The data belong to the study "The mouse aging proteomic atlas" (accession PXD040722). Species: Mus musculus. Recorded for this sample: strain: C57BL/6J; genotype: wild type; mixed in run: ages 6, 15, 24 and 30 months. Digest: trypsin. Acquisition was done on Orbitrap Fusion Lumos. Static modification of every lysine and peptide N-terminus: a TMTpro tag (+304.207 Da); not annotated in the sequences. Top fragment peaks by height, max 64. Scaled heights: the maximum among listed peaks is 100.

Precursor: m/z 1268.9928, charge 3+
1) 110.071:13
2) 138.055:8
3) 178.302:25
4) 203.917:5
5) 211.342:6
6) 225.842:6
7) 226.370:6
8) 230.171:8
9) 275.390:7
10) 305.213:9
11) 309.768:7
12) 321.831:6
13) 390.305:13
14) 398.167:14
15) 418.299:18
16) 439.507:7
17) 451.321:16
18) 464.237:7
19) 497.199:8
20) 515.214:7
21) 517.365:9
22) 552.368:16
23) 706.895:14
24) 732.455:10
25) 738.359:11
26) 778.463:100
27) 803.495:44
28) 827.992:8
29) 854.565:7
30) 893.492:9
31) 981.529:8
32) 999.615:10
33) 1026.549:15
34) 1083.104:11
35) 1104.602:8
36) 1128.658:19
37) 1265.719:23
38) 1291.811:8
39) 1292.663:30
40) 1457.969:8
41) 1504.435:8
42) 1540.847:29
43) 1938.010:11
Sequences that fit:
#1 LVNTAPVEHFQPNADLIFSDPSQSDPETK, probability 0.99
Mods: only the fixed ones
Chemical formula: C157[13C]14H264N38[15N]4O55
Precursor error: +1.6 ppm
Bond coverage: 15 of 28
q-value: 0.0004
Measured neutral mass: 3803.957 Da
Order not shown by the fragments: N3-T4, P6-V7, P12-D15, L16-D20, P21-S24, P26-E27
Labelled peaks: 778.463 (y4); 803.495 (b5); 1292.663 (y9); 1540.847 (b11); 1265.719 (b9); 1128.658 (b8); 418.299 (b1); 552.368 (y2); 451.321 (y1); 398.167 (internal PNAD); 706.895 (b10^2+); 110.071 (immonium H); 390.305 (a1); 738.359 (internal PVEHFQ); 1938.010 (b15); 732.455 (b4); 999.615 (b7); 517.365 (b2); 305.213 (tag ion); 893.492 (y5)